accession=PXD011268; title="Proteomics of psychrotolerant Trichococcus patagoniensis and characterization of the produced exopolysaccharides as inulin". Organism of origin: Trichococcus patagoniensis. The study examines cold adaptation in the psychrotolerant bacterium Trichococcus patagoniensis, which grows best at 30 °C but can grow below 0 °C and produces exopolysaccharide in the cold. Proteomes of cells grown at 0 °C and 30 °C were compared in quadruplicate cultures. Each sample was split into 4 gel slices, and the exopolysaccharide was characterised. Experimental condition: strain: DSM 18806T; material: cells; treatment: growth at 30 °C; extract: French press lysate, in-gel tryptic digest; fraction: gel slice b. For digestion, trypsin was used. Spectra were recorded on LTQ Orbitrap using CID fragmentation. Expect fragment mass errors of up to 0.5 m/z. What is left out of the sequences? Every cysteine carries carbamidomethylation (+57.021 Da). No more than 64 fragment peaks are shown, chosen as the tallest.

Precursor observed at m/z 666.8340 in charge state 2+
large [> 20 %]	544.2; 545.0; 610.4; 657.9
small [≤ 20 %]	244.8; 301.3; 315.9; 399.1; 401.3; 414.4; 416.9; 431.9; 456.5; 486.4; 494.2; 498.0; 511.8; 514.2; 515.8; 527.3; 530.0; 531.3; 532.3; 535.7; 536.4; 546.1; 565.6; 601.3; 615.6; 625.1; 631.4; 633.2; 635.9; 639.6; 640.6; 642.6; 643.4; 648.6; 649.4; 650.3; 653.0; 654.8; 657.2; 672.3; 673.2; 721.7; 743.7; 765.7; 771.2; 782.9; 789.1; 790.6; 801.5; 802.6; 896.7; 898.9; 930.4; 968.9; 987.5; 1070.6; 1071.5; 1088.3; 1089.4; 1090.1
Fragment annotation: 544.2 [y5], 672.3 [y6 +K], 801.5 [y7 +E], 930.4 [y8 +E], 987.5 [y9 +G], 1088.3 [y10 +T], 545.0 [y10(2+)], 610.4 [y11(2+) +M], 532.3 [b5], 535.7 [y10-18(2+)], 514.2 [b5-18], 657.9 [prec-18(2+)], 673.2 [y6 13C], 802.6 [y7 13C], 1089.4 [y10 13C]
Peptide: LMTGEEKPQSGR
Conf.: 0.99
Next best: none
Modifications: none | Elemental formula: C54H93N17O20S | Precursor error: +2.3 ppm | Intensity explained: 66% | Protein match: Energy-coupling factor transport system ATP-binding protein (C8U37_1058, A0A2T5IMR6) | Taxon: Trichococcus patagoniensis